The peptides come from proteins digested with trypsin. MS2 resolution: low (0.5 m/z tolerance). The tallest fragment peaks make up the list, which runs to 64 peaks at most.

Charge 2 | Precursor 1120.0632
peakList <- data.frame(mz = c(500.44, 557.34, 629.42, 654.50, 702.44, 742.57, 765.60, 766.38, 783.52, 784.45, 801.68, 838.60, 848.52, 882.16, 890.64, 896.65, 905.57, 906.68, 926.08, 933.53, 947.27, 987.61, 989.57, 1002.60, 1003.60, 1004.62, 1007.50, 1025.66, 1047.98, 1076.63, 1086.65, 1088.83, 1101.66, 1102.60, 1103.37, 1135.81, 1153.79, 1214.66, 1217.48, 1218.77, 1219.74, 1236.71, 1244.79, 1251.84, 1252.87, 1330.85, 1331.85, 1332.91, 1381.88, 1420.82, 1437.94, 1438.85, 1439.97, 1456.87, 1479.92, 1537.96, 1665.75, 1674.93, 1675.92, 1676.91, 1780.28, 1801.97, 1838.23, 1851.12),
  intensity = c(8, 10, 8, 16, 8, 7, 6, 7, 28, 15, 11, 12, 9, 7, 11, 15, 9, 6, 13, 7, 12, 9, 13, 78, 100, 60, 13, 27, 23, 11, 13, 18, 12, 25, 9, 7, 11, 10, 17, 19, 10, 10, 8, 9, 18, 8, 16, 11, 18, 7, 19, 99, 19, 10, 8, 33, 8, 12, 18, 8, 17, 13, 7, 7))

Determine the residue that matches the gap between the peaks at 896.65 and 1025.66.
Gap: 129.01 | Match: glutamate (E) | Residue mass: 129.04

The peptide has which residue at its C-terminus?
K (lysine).

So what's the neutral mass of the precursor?
It comes to 2238.112 Da, via (m/z − 1.00728) × 2.

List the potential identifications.
* SGPFANQVGEVQEIETDK(+8)FK(+8), probability 0.99

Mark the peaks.
y12+ 1438.85 | y13+ 1537.96 | y6+ or b8-H2O+ 783.52 | y8+ 1025.66 | y12+ M+1 1439.97 | y11+ 1381.88 | y10+ 1252.87 | y5+ 654.50 | y7+ 896.65 | y16++ 926.08 | b11+ 1086.65 | b17+ 1801.97 | y15++ 890.64 | y19++ 1076.63 | y9+ 1153.79 | b12+ 1214.66 | b6-NH3+ 557.34 | b14+ 1456.87 | b10+ 987.61 | b7+ 702.44 | y9-H2O+ 1135.81 | y16+ 1851.12 | y12-H2O+ 1420.82 | y6-NH3+ 766.38 | y6-H2O+ 765.60

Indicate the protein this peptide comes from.
Transcription termination/antitermination protein NusG (nusG, P0C1S3), residues 139 to 158.